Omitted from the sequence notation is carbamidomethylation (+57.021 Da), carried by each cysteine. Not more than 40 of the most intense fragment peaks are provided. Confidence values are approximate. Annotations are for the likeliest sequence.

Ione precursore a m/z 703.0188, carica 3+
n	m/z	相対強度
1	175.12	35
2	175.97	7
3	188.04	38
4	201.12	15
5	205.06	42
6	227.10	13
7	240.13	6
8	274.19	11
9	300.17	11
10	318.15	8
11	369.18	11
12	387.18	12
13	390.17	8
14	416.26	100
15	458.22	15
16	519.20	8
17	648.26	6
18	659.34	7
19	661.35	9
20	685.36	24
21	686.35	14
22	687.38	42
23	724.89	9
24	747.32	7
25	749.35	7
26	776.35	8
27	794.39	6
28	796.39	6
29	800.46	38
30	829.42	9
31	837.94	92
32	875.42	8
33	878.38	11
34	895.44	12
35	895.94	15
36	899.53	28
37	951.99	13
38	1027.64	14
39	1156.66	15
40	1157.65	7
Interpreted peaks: y1 = 175.12, y2 = 274.19, y6 = 687.38, y7 = 800.46, y8 = 899.53, y10 = 1156.66, y12^2 = 724.89, y14^2 = 837.94, y15^2 = 895.44, y16^2 = 951.99, b2 = 205.06, b3 = 318.15, y14-NH3^2 = 829.42, b4-CH4SO = 369.18, PE internal = 227.10, EEK internal = 387.18, y15^2+i = 895.94
What it could be: {"GM[Oxidation]LDPEYEEKVIGQVEVR": 0.99}
PTMs: oxidation on M2
Error: +2.0 ppm
Explained intensity: 54%
Backbone bonds with an ion: 10 of 17
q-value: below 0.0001

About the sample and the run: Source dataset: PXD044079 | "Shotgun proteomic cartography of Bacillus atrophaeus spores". The sample analysed here came from Bacillus atrophaeus ATCC 9372. The sample: strain: ATCC 9372; material: spores; extract: SDS-PAGE single band, trypsin digest. The digestion used trypsin. The experiment used Q Exactive HF as its mass spectrometer.